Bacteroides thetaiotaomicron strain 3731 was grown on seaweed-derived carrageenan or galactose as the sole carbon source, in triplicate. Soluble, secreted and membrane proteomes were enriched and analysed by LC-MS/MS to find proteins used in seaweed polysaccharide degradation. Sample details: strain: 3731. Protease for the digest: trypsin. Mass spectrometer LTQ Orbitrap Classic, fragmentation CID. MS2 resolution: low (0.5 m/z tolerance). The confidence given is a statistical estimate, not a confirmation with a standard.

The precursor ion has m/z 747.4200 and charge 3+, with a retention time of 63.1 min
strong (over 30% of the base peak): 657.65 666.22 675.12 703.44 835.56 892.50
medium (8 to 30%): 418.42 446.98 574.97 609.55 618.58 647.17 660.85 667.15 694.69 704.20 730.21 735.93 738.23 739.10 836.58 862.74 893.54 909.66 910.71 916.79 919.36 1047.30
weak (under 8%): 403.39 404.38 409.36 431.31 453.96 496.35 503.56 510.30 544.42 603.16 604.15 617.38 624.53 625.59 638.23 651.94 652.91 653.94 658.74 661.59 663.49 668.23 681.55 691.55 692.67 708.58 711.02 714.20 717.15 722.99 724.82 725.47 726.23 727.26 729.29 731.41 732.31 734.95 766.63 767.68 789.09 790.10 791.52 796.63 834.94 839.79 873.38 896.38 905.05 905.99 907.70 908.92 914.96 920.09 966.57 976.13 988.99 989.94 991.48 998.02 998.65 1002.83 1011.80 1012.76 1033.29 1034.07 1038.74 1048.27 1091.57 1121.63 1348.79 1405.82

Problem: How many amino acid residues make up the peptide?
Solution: Number of residues: 21.

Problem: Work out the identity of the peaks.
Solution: 409.36 -> y3 +YAR, 496.35 -> y4 +S, 738.23 -> y6 +NQ, 835.56 -> y7 +P, 418.42 -> y7^2, 892.50 -> y8 +G, 446.98 -> y8^2, 722.99 -> y14^2, 796.63 -> b7, 909.66 -> b8 +I, 618.58 -> b12^2, 1348.79 -> b13 +L, 675.12 -> b13^2, 1405.82 -> b14 +G, 703.44 -> b14^2, 916.79 -> b18^2, 657.65 -> y13-H2O^2, 694.69 -> b14-H2O^2, 609.55 -> b12-H2O^2 or y12-NH3^2, 666.22 -> y13^2 or b13-H2O^2, 739.10 -> y6+i, 836.58 -> y7+i, 893.54 -> y8+i, 910.71 -> b8+i

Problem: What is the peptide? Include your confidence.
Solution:
* KLLDQVVIPAGTLGPNQSYAR	very high